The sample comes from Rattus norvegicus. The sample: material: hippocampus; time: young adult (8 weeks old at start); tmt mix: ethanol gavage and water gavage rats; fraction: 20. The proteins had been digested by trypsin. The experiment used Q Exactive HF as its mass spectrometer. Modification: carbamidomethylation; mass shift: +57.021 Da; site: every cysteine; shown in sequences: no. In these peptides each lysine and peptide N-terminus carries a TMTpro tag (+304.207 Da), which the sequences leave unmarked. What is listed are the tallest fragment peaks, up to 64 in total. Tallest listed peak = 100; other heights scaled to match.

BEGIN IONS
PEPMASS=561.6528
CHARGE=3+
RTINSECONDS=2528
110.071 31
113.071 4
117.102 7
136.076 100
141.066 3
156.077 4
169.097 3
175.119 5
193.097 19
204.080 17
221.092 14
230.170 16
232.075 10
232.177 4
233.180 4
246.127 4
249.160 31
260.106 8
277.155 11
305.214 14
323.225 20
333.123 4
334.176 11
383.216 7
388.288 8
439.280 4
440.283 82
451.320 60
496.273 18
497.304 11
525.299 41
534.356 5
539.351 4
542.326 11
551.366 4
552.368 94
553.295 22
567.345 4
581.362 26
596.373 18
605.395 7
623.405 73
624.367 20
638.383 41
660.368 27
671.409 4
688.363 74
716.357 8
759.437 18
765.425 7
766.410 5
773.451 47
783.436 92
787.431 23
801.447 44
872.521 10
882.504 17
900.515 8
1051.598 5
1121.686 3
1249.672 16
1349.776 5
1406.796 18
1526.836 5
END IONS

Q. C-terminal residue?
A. K, that is, lysine.

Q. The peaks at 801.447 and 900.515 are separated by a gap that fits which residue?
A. The residue matching the gap of 99.068 is valine (V), residue mass 99.068.

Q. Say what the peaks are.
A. [(451.320, "y1"), (552.368, "y2"), (623.405, "y3"), (783.436, "y4"), (882.504, "y5"), (581.362, "b2"), (638.383, "b3"), (801.447, "b4"), (900.515, "b5"), (534.356, "y2-H2O"), (605.395, "y3-H2O"), (765.425, "y4-H2O"), (766.410, "y4-NH3"), (383.216, "y4-H2O++"), (773.451, "a4"), (872.521, "a5"), (193.097, "int(YG-CO)"), (204.080, "int(CA-CO)"), (221.092, "int(YG)"), (232.075, "int(CA)"), (260.106, "int(VC)"), (333.123, "int(CAT)"), (136.076, "Y immonium"), (305.214, "intact tag")]

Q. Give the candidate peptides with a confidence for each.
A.
#1 IYGYVCATK	99%

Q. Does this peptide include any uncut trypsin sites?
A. It has none.

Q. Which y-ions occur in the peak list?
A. y1, y2, y3, y4 and y5.

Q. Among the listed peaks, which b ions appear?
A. b2, b3, b4 and b5.